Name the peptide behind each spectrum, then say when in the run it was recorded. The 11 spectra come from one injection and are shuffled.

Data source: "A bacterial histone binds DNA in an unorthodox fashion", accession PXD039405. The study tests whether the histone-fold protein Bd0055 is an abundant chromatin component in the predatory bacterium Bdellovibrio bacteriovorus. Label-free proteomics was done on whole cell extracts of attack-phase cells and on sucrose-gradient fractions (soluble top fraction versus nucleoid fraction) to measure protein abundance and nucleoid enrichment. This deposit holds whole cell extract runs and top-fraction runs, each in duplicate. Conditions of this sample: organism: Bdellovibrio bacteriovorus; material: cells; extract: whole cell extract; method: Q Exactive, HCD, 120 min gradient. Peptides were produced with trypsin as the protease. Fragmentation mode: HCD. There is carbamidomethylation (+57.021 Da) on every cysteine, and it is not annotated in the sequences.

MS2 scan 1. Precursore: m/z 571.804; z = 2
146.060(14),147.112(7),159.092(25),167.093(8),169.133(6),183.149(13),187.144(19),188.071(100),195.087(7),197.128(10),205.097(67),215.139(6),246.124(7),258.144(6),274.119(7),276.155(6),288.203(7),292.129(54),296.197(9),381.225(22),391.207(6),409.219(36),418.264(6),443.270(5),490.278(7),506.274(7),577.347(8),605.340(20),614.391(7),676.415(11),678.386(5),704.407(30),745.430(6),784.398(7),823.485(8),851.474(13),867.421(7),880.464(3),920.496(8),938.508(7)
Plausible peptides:
  TLGHPVVFSW | 99%
Annotated peaks: y1 at 205.097 | y2 at 292.129 | b4 at 409.219 | b7 at 704.407 | Imm-W at 159.092 | a4 at 381.225 | b6 at 605.340 | a2 at 187.144 | b8 at 851.474 | a7 at 676.415 | b2-H2O at 197.128 | int(PVV) at 296.197 | a8 at 823.485 | b9-H2O at 920.496 | a6 at 577.347 | int(GH-CO) at 167.093 | int(GH) at 195.087 | b5 at 506.274 | y2-H2O at 274.119 | b9 at 938.508 | b4-H2O at 391.207 | b2 at 215.139
Recorded at 119.7 min

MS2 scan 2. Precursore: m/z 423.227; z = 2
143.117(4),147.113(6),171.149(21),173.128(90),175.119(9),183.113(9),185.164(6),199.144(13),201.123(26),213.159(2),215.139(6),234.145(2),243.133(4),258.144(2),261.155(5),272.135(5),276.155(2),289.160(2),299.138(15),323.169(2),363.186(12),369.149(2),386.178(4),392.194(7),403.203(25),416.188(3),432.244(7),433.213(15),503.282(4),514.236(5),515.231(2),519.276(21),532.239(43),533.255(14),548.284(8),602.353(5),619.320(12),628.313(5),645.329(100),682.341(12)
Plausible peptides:
  SLLENNR | 99%
Annotated peaks: y5 at 645.329 | a2 at 173.128 | b2 at 201.123 | y3 at 403.203 | y1 at 175.119 | b2-H2O at 183.113 | int(LE-CO) at 215.139 | y2-NH3 at 272.135 | y4-H2O at 514.236 | y3-NH3 at 386.178 | int(LE) at 243.133 | y2 at 289.160 | y5(2+) at 323.169
Recorded at 48.0 min

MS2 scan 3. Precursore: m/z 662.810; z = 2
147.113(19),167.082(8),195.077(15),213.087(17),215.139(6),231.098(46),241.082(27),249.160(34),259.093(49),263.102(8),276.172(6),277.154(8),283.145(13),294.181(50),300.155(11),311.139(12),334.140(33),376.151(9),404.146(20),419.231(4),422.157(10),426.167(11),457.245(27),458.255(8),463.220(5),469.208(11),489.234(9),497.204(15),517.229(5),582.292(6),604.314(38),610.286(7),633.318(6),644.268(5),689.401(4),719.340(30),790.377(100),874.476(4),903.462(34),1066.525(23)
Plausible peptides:
  EEYIADFYFK | 99%
Annotated peaks: y6 at 790.377 | y2 at 294.181 | b2 at 259.093 | a2 at 231.098 | y4 at 604.314 | y7 at 903.462 | int(ADF) at 334.140 | y5 at 719.340 | y3 at 457.245 | b2-H2O at 241.082 | y8 at 1066.525 | b3-H2O at 404.146 | y1 at 147.113 | int(ADFY) at 497.204 | int(FY-CO) at 283.145 | int(FY) at 311.139 | int(IAD) at 300.155 | int(DFY) at 426.167 | b3 at 422.157 | y2-NH3 at 277.154 | int(DF) at 263.102 | y2-H2O at 276.172 | b4-H2O at 517.229 | int(YIAD) at 463.220
Recorded at 124.2 min

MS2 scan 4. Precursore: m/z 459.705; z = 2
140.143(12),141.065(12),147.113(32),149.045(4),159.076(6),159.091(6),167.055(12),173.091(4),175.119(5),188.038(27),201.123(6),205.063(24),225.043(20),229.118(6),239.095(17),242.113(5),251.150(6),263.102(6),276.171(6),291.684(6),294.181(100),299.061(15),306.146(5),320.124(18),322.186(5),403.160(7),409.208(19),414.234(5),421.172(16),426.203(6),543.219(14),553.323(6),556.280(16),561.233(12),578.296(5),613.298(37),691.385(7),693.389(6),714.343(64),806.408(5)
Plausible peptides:
  GM(ox)TGFDFK | 99%
Annotated peaks: y2 at 294.181 | y6 at 714.343 | y5 at 613.298 | y1 at 147.113 | b2 at 205.063 | y3 at 409.208 | int(GFD) at 320.124 | int(TGFD) at 421.172 | y4 at 556.280 | b2-CH4SO at 141.065 | b6-CH4SO at 561.233 | int(TG) at 159.076 | y2-H2O at 276.171 | int(FD) at 263.102 | int(TGF) at 306.146 | b3-CH4SO at 242.113
Recorded at 89.8 min

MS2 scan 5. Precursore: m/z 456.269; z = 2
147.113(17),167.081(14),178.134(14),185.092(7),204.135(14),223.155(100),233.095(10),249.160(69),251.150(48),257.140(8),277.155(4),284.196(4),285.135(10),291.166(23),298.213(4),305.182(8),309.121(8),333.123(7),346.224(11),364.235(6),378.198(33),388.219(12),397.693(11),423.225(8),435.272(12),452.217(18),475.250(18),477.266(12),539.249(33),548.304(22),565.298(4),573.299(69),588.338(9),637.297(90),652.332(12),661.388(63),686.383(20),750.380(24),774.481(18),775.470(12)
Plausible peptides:
  HIIAVSSGK | 99%
Annotated peaks: a2 at 223.155 | y7 at 661.388 | b2 at 251.150 | y4 at 378.198 | y3 at 291.166 | y6 at 548.304 | y1 at 147.113 | y2 at 204.135 | b4 at 435.272 | y5 at 477.266 | b3-H2O at 346.224 | b3 at 364.235 | int(IAV) at 284.196 | int(IIA) at 298.213
Likely co-fragmented peptide: YLGQM(ox)ASK [z=2] - b2 at 277.155 | y3 at 305.182 | y4 at 452.217 | y6 at 637.297 | y7 at 750.380
Recorded at 39.8 min

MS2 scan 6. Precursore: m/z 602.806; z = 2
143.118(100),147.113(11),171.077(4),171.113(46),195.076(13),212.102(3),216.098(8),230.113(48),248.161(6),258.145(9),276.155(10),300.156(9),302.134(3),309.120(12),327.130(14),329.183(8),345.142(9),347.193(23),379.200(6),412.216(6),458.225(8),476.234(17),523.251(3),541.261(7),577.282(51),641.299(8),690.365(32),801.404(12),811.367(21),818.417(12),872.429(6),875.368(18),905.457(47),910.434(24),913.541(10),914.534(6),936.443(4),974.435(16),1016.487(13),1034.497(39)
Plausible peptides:
  GIESQITEAEK | 99%
Annotated peaks: a2 at 143.118 | y5 at 577.282 | y8 at 905.457 | b2 at 171.113 | y9 at 1034.497 | y6 at 690.365 | y3 at 347.193 | y4 at 476.234 | int(ESQ-H2O) at 327.130 | y9-H2O at 1016.487 | y7-NH3 at 801.404 | y7 at 818.417 | y1 at 147.113 | y2 at 276.155 | y2-H2O at 258.145 | int(ESQ) at 345.142 | b3 at 300.156 | int(SQ) at 216.098 | y4-H2O at 458.225 | y3-H2O at 329.183 | int(TEA) at 302.134
Likely co-fragmented peptide: TQVSM(ox)FDMTK [z=2] - b2 at 230.113 | y2 at 248.161 | y3 at 379.200 | y5 at 641.299 | y7 at 875.368 | y8 at 974.435
Recorded at 68.6 min

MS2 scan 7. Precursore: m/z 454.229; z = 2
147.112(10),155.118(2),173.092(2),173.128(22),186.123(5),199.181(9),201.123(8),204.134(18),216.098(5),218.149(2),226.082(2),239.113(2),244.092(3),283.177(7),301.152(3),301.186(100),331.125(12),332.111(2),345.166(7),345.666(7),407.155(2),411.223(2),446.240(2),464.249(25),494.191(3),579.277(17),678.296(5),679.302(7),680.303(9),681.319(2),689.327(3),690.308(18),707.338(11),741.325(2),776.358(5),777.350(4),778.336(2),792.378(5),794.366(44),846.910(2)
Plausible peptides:
  LSQDYPGK | 99%
Annotated peaks: y3 at 301.186 | y7 at 794.366 | y4 at 464.249 | a2 at 173.128 | y2 at 204.134 | y6-NH3 at 690.308 | y5 at 579.277 | int(SQD) at 331.125 | y6 at 707.338 | y1 at 147.112 | b2 at 201.123 | y3-H2O at 283.177 | y6-H2O(2+) at 345.166 | int(SQ) at 216.098 | y7-H2O at 776.358 | y2-H2O at 186.123 | int(QD) at 244.092 | y6-H2O at 689.327 | int(SQDY) at 494.191 | int(QDY) at 407.155 | y4-H2O at 446.240
Recorded at 43.3 min

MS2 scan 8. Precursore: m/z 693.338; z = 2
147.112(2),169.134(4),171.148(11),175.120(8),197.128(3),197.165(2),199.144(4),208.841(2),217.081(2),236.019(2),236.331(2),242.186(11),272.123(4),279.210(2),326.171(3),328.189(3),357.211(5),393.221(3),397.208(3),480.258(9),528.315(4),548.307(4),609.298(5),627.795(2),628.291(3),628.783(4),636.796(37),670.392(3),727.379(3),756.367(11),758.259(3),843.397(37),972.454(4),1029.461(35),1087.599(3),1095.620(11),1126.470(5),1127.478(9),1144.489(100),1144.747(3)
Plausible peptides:
  IKDGESFESAFR | 99%
Annotated peaks: y10 at 1144.489 | y11(2+) at 636.796 | y7 at 843.397 | y9 at 1029.461 | y6 at 756.367 | b2 at 242.186 | y4 at 480.258 | y1 at 175.120 | y10-H2O at 1126.470 | y5 at 609.298 | b3 at 357.211 | y3 at 393.221 | y11-H2O(2+)+i at 628.291 | b4-NH3 at 397.208 | y11-H2O(2+) at 627.795 | int(ES) at 217.081
Recorded at 73.3 min

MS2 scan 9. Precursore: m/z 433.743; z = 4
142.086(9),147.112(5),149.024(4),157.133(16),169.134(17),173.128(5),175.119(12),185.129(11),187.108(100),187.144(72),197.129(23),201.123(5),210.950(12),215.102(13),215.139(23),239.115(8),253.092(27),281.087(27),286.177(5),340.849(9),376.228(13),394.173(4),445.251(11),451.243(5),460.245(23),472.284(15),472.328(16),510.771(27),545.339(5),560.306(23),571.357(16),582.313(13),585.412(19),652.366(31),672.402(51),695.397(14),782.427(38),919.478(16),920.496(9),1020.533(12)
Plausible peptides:
  DVTIAIVTHSLHQAAR | 99%
Annotated peaks: a2 at 187.108 | int(TI-CO) at 187.144 | y7 at 782.427 | y12(2+) at 652.366 | y9(2+) at 510.771 | int(TI) at 215.139 | y8(2+) at 460.245 | y10(2+) at 560.306 | int(TI-H2O) at 197.129 | y8 at 919.478 | int(IA-CO) at 157.133 | y6 at 695.397 | y5 at 582.313 | b2 at 215.102 | y9 at 1020.533 | y1 at 175.119 | int(IA) at 185.129 | y4 at 445.251 | y9(3+) at 340.849 | int(TH) at 239.115 | int(VT-CO) at 173.128 | int(VT) at 201.123 | y8-H2O(2+) at 451.243 | int(TIA) at 286.177
Recorded at 90.7 min

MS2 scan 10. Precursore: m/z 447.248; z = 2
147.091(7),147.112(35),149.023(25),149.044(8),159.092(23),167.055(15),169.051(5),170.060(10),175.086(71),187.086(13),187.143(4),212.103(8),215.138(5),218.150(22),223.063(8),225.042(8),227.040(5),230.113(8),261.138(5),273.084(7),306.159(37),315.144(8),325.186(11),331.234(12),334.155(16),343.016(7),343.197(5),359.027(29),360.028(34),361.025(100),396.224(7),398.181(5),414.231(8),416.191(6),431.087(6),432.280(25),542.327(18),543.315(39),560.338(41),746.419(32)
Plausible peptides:
  FWQTLAK | 99%
Annotated peaks: y5 at 560.338 | y5-NH3 at 543.315 | a2 at 306.159 | y1 at 147.112 | y6 at 746.419 | y4 at 432.280 | Imm-W at 159.092 | y2 at 218.150 | y5-H2O at 542.327 | b2 at 334.155 | y3 at 331.234 | int(QTL-H2O) at 325.186 | int(QT) at 230.113 | int(WQ) at 315.144 | int(QT-H2O) at 212.103 | int(QTLA) at 414.231 | int(WQT) at 416.191 | int(QTL) at 343.197 | int(TL) at 215.138 | int(WQT-H2O) at 398.181 | int(TL-CO) at 187.143
Recorded at 78.9 min

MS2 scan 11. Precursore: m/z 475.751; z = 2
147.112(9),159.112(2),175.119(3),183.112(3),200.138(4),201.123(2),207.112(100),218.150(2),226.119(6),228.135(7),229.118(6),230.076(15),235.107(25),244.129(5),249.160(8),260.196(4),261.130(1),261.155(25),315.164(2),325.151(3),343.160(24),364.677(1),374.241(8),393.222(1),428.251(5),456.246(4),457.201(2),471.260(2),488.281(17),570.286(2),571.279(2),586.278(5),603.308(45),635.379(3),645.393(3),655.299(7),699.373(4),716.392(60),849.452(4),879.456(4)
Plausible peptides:
  AYIDNLNK | 90%
  AYLDNLNK | 10%
Annotated peaks (first sequence): a2 at 207.112 | y6 at 716.392 | y5 at 603.308 | b2 at 235.107 | y2 at 261.155 | int(IDN) at 343.160 | y4 at 488.281 | int(DN) at 230.076 | y1 at 147.112 | y3 at 374.241 | int(NL) at 228.135 | int(ID) at 229.118 | y5-NH3 at 586.278 | y2-NH3 at 244.129 | y7 at 879.456 | int(NL-CO) at 200.138 | int(IDNL) at 456.246 | y4-NH3 at 471.260 | int(DNLN) at 457.201 | int(ID-CO) at 201.123
Recorded at 60.8 min